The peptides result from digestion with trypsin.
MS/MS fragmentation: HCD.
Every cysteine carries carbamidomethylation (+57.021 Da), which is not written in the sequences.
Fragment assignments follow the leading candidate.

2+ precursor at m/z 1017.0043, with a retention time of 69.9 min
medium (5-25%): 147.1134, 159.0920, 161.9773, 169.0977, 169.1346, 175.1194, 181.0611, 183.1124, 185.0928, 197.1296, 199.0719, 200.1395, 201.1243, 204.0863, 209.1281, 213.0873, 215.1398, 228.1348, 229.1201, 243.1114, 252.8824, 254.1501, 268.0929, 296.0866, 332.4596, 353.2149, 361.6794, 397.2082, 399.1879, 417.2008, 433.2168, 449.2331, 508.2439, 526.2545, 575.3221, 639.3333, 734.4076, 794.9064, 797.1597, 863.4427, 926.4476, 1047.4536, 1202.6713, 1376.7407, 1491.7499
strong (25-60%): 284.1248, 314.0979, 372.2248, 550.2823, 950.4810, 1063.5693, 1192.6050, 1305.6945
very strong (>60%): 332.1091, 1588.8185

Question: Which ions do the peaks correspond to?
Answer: 147.1134 (y1 +K) | 449.2331 (y4 +SNT) | 550.2823 (y5 +T) | 734.4076 (y7 +AI) | 863.4427 (y8 +E) | 950.4810 (y9 +S) | 1063.5693 (y10 +L) | 1192.6050 (y11 +E) | 1305.6945 (y12 +L) | 1376.7407 (y13 +A) | 1491.7499 (y14 +D) | 1588.8185 (y15 +P) | 794.9064 (y15++) | 332.1091 (b3 +ESD) | 199.0719 (b2-H2O) | 314.0979 (b3-H2O) | 183.1124 (int. LS-H2O) | 185.0928 (int. PD-CO) | 197.1296 (int. IT-H2O) | 201.1243 (int. LS) | 213.0873 (int. PD) | 215.1398 (int. IT) | 229.1201 (int. DI) | 284.1248 (int. PDA) | 397.2082 (int. IPDA) | 526.2545 (int. PDALE) | 639.3333 (int. PDALEL)

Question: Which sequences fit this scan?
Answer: ESDIPDALELSEAITSNTK
P(correct): 99%

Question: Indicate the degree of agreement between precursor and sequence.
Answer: The error is +4.5 ppm relative to the theoretical m/z of 1016.9997.

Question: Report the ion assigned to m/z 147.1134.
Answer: m/z 147.1134 is labelled y1, which refers to the last residue (K), charge 1+.

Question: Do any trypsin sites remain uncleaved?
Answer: No missed cleavages.